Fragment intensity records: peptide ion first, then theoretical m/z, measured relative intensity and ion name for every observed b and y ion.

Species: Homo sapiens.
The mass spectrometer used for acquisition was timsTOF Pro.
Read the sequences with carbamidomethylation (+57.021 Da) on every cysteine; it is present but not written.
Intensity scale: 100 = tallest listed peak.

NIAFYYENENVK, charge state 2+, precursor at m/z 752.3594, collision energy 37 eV
299.171	79	b3
603.310	88	y5
732.352	52	y6
895.416	98	y7
901.409	61	b7
1058.479	55	y8
1205.547	86	y9
1276.584	100	y10

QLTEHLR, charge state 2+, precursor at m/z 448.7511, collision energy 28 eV
288.203	72	y2
425.262	100	y3
554.305	58	y4
655.352	70	y5
768.436	23	y6

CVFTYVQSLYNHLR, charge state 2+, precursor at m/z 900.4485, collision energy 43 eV
260.106	69	b2
407.175	39	b3
425.262	17	y3
508.222	57	b4
539.305	37	y4
671.286	46	b5
702.368	36	y5
815.452	23	y6
898.413	23	b7
902.484	60	y7
1030.543	45	y8
1129.611	100	y9
1292.675	28	y10
1393.722	48	y11
1540.791	6	y12

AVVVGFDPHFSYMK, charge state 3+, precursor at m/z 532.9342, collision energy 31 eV
688.366	79	b7
812.376	100	y6
909.429	85	y7
1024.456	41	y8
1228.546	69	y10

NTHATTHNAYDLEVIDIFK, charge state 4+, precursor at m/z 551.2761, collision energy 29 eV
294.181	15	y2
353.157	43	b3
407.265	25	y3
424.194	31	b4
439.199	51	b8 2+
474.718	81	b9 2+
522.292	61	y4
525.242	16	b5
556.249	51	b10 2+
613.763	100	b11 2+
626.289	15	b6
635.376	79	y5
670.305	88	b12 2+
734.445	67	y6
734.826	25	b13 2+
763.348	18	b7
863.487	27	y7
877.391	15	b8
948.428	33	b9
1091.598	17	y9
1111.492	22	b10
1226.518	50	b11
1339.603	7	b12

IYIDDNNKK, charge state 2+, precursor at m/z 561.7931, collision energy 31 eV
277.155	45	b2
618.321	64	y5
733.348	57	y6
734.336	100	b6
846.432	47	y7
848.378	23	b7
1009.495	48	y8

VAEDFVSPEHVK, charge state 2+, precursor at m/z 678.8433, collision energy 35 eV
383.240	44	y3
512.283	35	y4
562.251	68	b5
609.336	48	y5
696.367	100	y6
795.436	45	y7
942.504	94	y8
1057.531	55	y9
1186.574	31	y10
1210.574	23	b11

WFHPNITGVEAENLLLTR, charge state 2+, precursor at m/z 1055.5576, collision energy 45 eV
471.214	100	b3
502.335	52	y4
568.267	45	b4
615.419	39	y5
682.310	73	b5
729.462	52	y6
795.394	41	b6
896.441	27	b7
1058.584	7	y9
1157.652	46	y10

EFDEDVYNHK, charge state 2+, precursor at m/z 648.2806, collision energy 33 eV
398.215	100	y3
561.278	64	y4
660.346	21	y5
775.373	76	y6
904.416	51	y7
1019.443	50	y8

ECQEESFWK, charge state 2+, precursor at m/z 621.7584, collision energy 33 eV
290.081	30	b2
333.192	33	y2
418.139	4	b3
480.261	40	y3
547.182	32	b4
567.293	38	y4
696.335	55	y5
763.256	33	b6
825.378	79	y6
910.325	25	b7
953.436	100	y7

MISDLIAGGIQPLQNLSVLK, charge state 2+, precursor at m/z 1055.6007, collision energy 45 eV
260.197	63	y2
332.164	26	b3
446.297	45	y4
447.191	37	b4
559.381	26	y5
560.275	58	b5
673.359	40	b6
673.424	27	y6
744.396	61	b7
801.417	37	b8
801.483	100	y7
858.439	60	b9
971.523	14	b10
1011.620	76	y9
1099.582	28	b11
1139.678	23	y10
1252.762	25	y11
1309.718	10	b13
1309.784	35	y12
1366.805	19	y13
1437.842	21	y14
1550.927	25	y15
1664.010	13	y16

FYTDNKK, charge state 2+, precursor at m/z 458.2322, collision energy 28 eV
275.208	51	y2
389.251	46	y3
504.278	80	y4
605.325	100	y5
768.389	30	y6
769.352	74	b6

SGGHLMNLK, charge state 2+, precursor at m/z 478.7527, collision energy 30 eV
339.141	100	b4
452.225	59	b5
505.280	53	y4
618.364	10	y5
697.309	81	b7
810.393	13	b8
812.445	23	y7